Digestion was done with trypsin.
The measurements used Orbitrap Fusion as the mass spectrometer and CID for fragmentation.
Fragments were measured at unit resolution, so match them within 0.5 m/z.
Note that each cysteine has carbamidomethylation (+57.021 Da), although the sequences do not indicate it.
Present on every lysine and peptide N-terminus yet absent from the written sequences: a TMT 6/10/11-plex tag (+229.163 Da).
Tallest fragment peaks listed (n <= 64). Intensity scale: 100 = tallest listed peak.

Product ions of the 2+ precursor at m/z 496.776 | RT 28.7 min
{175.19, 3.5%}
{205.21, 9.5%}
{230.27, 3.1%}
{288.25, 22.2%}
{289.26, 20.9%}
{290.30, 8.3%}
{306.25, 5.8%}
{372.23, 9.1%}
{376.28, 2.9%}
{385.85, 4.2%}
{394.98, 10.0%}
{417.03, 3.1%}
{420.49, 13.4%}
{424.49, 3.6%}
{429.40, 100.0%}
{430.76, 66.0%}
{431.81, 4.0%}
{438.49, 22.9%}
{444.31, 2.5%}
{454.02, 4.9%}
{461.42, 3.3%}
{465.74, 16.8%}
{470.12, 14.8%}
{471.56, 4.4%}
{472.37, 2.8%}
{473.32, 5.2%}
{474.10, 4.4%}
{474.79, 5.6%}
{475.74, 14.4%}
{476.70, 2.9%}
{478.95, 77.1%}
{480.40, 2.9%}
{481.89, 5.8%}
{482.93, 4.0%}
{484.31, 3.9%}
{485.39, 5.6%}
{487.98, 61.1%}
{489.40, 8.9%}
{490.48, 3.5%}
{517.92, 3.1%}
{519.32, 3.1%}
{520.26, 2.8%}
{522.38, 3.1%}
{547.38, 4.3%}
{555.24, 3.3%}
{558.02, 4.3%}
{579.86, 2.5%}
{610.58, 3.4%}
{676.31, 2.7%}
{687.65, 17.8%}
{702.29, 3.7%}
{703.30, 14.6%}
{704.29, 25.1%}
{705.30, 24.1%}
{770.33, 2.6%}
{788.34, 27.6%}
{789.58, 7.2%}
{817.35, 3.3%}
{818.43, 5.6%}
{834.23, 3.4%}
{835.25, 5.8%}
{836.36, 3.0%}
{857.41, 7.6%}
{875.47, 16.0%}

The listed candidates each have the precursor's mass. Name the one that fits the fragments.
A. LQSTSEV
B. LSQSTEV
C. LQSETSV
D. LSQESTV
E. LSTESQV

(C)
Matched b and y fragment ions: 4 for A, 3 for B, 8 for C, 5 for D and 2 for E.

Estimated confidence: 0.95
Fragment assignments: {"precursor-H2O^2": 487.98, "b5": 788.34, "y3-H2O": 288.25, "b4": 687.65, "b6": 875.47, "y2": 205.21, "b6-H2O": 857.41, "y3": 306.25, "y5": 522.38}